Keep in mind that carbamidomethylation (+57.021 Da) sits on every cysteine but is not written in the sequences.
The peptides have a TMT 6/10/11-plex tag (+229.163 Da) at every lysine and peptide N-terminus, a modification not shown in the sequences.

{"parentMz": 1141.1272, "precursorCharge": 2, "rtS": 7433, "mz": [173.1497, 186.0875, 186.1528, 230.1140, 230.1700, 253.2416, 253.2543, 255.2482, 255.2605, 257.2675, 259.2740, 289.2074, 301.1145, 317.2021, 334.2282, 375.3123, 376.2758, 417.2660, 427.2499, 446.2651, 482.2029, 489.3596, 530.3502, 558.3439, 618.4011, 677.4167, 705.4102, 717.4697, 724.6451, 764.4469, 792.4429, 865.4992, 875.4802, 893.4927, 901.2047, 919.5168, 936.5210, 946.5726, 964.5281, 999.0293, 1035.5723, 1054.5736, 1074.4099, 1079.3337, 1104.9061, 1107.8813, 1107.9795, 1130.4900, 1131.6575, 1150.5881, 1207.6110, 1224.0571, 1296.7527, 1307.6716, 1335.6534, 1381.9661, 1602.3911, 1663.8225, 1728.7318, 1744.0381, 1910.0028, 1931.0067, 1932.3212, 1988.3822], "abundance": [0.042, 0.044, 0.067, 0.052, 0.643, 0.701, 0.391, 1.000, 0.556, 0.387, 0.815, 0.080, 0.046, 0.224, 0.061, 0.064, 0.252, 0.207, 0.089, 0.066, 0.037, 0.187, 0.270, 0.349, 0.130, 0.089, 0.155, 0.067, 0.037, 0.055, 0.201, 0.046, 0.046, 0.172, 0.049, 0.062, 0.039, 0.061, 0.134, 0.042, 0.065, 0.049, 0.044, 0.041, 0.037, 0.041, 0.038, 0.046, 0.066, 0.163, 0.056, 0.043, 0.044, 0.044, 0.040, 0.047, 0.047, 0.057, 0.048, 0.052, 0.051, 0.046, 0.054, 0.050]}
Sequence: SQIFSTAADGQTQVEIK (prob. 0.99)
Modified residues: only the fixed ones; Formula: C94[13C]8H167N23[15N]2O33; Calculated mass: 2280.2367 Da; Mass error: +1.4 ppm; Intensity explained: 42%; Bonds covered: 14 of 16; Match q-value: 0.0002; Source protein: Molecular chaperone DnaK (MGAL_10B029984, A0A8B6FW92); Location: 467-483; Species: Mytilus galloprovincialis; Stretches of unproven order: Q2-I3, T12-Q13
What each peak is:
y1+: 376.28
y2+: 489.36
y3+: 618.40
y4+: 717.47
y6+: 946.57
y8+: 1131.66
b1+: 317.20
b3+: 558.34
b4+: 705.41
b5+: 792.44
b6+: 893.49
b7+: 964.53
b8+: 1035.57
b9+: 1150.59
b10+: 1207.61
b2-H2O+: 427.25
b6-H2O+: 875.48
a1+: 289.21
a2+: 417.27
a3+: 530.35
a4+: 677.42
a5+: 764.45
a6+: 865.50
DGQ internal: 301.11
whole tag: 230.17

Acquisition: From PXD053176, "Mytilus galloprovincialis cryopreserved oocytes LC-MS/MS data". The origin of the sample is Mytilus galloprovincialis. Experimental condition: material: oocytes; multiplexed conditions: seawater control, DMSO 1.5 M, ethylene glycol 1.5 M, each cryoprotectant with flash freezing or monitored slow freezing; fraction: 5. Digestion enzyme: trypsin. The instrument in this experiment was LTQ Orbitrap Elite.